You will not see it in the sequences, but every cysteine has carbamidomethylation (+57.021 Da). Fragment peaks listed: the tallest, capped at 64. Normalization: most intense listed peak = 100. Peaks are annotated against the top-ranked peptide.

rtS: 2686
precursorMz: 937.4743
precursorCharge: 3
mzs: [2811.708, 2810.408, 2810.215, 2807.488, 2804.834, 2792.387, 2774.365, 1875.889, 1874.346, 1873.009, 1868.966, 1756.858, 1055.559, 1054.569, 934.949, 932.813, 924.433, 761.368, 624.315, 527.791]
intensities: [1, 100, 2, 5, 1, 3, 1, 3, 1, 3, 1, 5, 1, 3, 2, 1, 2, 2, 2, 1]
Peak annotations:
mz,ion
527.791,b9^2
624.315,y6
761.368,y7
924.433,y8
1054.569,b9
1756.858,y16
1868.966,b17-H2O
2810.408,precursor
Putative peptide: LRELINSNNPPFTFGSVYHGGTYAR
Match confidence: 0.60
Neutral mass: 2809.401 Da

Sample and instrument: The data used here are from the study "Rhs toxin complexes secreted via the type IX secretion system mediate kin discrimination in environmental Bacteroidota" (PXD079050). Species of origin: Chryseobacterium nematophagum. Proteins were digested with trypsin. Spectra were acquired on timsTOF HT.